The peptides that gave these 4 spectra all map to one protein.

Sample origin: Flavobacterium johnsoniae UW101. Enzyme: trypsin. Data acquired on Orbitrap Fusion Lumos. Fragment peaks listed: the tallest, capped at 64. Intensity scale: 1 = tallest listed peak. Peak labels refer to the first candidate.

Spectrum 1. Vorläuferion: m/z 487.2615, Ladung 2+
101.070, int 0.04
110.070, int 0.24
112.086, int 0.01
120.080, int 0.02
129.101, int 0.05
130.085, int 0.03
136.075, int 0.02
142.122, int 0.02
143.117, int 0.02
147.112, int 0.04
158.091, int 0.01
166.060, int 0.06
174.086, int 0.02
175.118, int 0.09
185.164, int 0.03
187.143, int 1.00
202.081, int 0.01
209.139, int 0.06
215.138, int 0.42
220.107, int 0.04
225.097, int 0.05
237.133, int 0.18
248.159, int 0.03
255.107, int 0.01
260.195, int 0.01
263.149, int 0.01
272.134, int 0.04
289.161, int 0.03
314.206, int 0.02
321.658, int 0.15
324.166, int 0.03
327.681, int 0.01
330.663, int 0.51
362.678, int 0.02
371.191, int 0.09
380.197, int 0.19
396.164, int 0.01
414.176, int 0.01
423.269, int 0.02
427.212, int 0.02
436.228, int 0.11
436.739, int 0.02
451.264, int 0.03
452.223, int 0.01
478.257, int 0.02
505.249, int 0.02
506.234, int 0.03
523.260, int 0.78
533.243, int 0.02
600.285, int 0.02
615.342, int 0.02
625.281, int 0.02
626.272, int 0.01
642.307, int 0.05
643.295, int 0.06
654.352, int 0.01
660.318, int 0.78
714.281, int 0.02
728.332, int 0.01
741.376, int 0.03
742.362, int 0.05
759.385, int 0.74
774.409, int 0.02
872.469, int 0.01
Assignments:
175.118 → y1
289.161 → y2
436.228 → y3
523.260 → y4
660.318 → y5
330.663 → y5++
759.385 → y6
380.197 → y6++
872.469 → y7
436.739 → y7++
215.138 → b2
314.206 → b3
451.264 → b4
158.091 → y1-NH3
272.134 → y2-NH3
505.249 → y4-H2O
506.234 → y4-NH3
642.307 → y5-H2O
643.295 → y5-NH3
321.658 → y5-H2O++
741.376 → y6-H2O
742.362 → y6-NH3
371.191 → y6-H2O++
187.143 → a2
423.269 → a4
478.257 → p-H2O++
209.139 → VH-CO internal
225.097 → HS internal
237.133 → VH internal
324.166 → VHS internal
110.070 → Imm-H
112.086 → Imm-R-NH3
120.080 → Imm-F
Best hit: TIVHSFNR, probability 0.99

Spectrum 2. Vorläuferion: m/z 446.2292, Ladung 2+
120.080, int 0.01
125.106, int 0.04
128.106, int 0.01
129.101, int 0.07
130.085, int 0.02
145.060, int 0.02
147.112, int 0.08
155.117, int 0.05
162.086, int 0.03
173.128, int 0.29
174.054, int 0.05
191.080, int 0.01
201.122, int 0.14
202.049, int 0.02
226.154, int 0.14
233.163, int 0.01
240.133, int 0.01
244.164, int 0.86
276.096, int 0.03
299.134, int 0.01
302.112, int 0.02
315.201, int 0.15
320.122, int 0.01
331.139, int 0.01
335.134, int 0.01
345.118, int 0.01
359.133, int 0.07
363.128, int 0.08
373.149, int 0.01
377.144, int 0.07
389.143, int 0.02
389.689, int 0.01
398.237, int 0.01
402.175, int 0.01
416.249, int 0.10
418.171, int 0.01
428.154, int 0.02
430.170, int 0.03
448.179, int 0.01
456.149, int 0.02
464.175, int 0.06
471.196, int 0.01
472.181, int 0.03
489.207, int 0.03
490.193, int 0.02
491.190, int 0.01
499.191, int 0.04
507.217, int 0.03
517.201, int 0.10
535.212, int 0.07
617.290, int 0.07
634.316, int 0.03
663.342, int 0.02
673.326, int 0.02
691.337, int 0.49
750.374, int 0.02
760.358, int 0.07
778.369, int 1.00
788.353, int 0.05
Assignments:
147.112 → y1
244.164 → y2
315.201 → y3
416.249 → y4
634.316 → y5
691.337 → y6
778.369 → y7
389.689 → y7++
201.122 → b2
129.101 → y1-H2O
130.085 → y1-NH3
226.154 → y2-H2O
398.237 → y4-H2O
617.290 → y5-NH3
673.326 → y6-H2O
760.358 → y7-H2O
240.133 → b3-H2O
173.128 → a2
145.060 → SG internal
276.096 → GW[Dioxidation] internal
302.112 → W[Dioxidation]T-H2O internal
320.122 → W[Dioxidation]T internal
345.118 → SGW[Dioxidation]-H2O internal
359.133 → GW[Dioxidation]T-H2O internal
363.128 → SGW[Dioxidation] internal
377.144 → GW[Dioxidation]T internal
448.179 → GW[Dioxidation]TA internal
464.175 → SGW[Dioxidation]T internal
Best hit: LSGW[Dioxidation]TAPK, probability 0.90

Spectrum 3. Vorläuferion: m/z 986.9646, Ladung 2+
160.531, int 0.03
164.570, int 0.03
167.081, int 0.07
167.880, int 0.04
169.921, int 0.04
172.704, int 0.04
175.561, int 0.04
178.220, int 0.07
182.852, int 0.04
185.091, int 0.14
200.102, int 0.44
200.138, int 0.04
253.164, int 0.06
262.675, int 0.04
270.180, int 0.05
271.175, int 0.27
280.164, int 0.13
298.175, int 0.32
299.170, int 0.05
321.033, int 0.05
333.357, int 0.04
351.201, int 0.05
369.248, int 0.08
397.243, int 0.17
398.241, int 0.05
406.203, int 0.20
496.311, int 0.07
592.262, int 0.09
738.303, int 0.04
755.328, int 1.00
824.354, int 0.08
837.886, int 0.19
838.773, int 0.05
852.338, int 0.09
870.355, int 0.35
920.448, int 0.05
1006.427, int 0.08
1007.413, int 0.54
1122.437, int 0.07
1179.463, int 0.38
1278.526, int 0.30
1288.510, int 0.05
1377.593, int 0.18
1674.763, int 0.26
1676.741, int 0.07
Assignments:
406.203 → y4
592.262 → y6
755.328 → y7
870.355 → y8
1007.413 → y9
1122.437 → y10
1179.463 → y11
1278.526 → y12
1377.593 → y13
1674.763 → y16
837.886 → y16++
200.102 → b3
299.170 → b4
738.303 → y7-NH3
852.338 → y8-H2O
271.175 → a4
167.081 → PS-H2O internal
185.091 → PS internal
280.164 → PSI-H2O internal
298.175 → PSI internal
369.248 → IVVG internal
397.243 → VPSI internal
496.311 → PSIVV internal
Best hit: AAGVPSIVVGDHN[Deamidated]YGEGSSR, probability 0.99

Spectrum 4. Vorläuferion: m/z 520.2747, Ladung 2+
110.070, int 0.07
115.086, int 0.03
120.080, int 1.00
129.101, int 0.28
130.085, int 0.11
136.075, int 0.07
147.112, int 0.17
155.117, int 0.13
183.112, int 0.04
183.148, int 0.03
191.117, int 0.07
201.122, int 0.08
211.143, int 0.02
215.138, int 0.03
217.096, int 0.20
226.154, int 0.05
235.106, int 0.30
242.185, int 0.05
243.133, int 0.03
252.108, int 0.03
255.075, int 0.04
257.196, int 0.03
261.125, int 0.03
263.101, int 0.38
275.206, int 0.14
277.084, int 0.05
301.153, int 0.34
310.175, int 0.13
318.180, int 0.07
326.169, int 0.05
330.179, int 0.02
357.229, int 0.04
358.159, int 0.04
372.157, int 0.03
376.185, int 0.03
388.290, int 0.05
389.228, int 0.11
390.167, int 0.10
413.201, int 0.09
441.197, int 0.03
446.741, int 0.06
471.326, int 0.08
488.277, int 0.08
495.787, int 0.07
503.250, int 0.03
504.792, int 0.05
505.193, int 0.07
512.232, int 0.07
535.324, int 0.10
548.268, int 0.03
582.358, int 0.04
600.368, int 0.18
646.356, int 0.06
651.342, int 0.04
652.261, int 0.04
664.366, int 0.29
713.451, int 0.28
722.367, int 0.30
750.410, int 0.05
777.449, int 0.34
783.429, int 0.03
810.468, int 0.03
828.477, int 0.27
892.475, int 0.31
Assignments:
147.112 → y1
275.206 → y2
388.290 → y3
535.324 → y4
664.366 → y5
777.449 → y6
389.228 → y6++
892.475 → y7
446.741 → y7++
263.101 → b2
376.185 → b3
652.261 → b5
129.101 → y1-H2O
130.085 → y1-NH3
257.196 → y2-H2O
471.326 → y4-CH4SO
600.368 → y5-CH4SO
646.356 → y5-H2O
713.451 → y6-CH4SO
357.229 → y6-CH4SO++
828.477 → y7-CH4SO
235.106 → a2
488.277 → p-CH4SO++
215.138 → IE-CO internal
242.185 → IK internal
243.133 → IE internal
261.125 → M[Oxidation]I internal
277.084 → EM[Oxidation] internal
358.159 → DIE internal
372.157 → IEM[Oxidation]-H2O internal
390.167 → IEM[Oxidation] internal
503.250 → IEM[Oxidation]I internal
505.193 → DIEM[Oxidation] internal
120.080 → Imm-F
Best hit: FDIEM[Oxidation]IKK, probability 0.99

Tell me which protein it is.
Aconitate hydratase A (Fjoh_1952, A5FII8).

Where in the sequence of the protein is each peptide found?
FDIEMIKK (14-21), LSGWTAPK (217-224), TIVHSFNR (452-459), AAGVPSIVVGDHNYGEGSSR (637-656).

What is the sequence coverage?
The sequence coverage is 44 of 765 residues, equal to 6%.